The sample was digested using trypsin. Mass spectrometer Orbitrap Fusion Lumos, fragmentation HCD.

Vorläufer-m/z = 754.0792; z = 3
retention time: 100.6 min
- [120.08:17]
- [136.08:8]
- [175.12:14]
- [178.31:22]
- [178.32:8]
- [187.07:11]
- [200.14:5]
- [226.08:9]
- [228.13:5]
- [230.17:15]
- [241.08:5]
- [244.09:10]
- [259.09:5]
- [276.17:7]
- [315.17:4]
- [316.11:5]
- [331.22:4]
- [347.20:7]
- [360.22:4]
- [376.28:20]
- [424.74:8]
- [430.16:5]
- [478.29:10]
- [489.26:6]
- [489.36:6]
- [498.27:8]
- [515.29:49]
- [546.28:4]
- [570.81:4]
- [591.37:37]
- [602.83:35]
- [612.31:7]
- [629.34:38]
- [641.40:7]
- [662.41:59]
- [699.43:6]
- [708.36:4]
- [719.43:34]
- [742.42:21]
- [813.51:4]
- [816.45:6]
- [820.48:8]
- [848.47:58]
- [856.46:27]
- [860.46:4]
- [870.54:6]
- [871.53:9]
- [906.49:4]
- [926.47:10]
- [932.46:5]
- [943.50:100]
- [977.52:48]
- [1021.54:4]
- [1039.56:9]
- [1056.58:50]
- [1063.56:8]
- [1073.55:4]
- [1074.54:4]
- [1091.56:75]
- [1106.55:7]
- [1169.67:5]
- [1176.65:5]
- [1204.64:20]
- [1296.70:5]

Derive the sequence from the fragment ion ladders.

Precursor neutral mass is 2259.216 Da (m/z 754.0792, charge state 3+).

Beginning at water plus a proton (19.018), read the y ions from the C-terminus:
y1 175.12: +156.10 = R
y2 276.17: +101.05 = T
y3 347.20: +71.03 = A
y5 515.29: +168.09 = a gap that could be A + P
y6 629.34: +114.05 = N
y7 742.42: +113.08 = L/I
y8 856.46: +114.04 = N
y9 943.50: +87.04 = S
y10 1056.58: +113.08 = L/I
y11 1169.67: +113.09 = L/I
MH+ - last y ion: 1090.55 = residues not identified by this step

b series, reading in from the N-terminus, initial value a proton (1.007):
b1 331.22: +330.21 = T with the terminal +229.16
b2 478.29: +147.07 = F
b3 591.37: +113.08 = L/I
b4 662.41: +71.04 = A
b5 719.43: +57.02 = G
b6 848.47: +129.04 = E
b7 977.52: +129.05 = E
b8 1091.56: +114.04 = N
b9 1204.64: +113.08 = L/I

That gives [TMT6plex]-TFLAGEENLLSNLN[168.09 Da]ATR; these steps do not settle the rest. Leu and Ile weigh the same, so both are written L.

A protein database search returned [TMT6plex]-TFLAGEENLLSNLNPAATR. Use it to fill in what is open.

The gap of 168.09 is PA, calculated 168.090.
Whole peptide: calculated 2259.206 Da, measured 2259.216.

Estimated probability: 0.99
Matched peaks:
ion	m/z
imm(F)	120.08
y1	175.12
GE internal	187.07
NL-CO internal	200.14
EN-H2O internal	226.08
NL internal	228.13
whole tag	230.17
EE-H2O internal	241.08
EN internal	244.09
EE internal	259.09
y2	276.17
LSN internal	315.17
GEE internal	316.11
b1	331.22
y3	347.20
GEEN internal	430.16
b2	478.29
y5-NH3	498.27
y5	515.29
b3	591.37
y6-NH3	612.31
y6	629.34
b4	662.41
b5	719.43
y7	742.42
a6	820.48
b6	848.47
y8	856.46
y9-NH3	926.47
y9	943.50
b7	977.52
y10-NH3	1039.56
y10	1056.58
a8	1063.56
b8-H2O	1073.55
b8-NH3	1074.54
b8	1091.56
y11	1169.67
a9	1176.65
b9	1204.64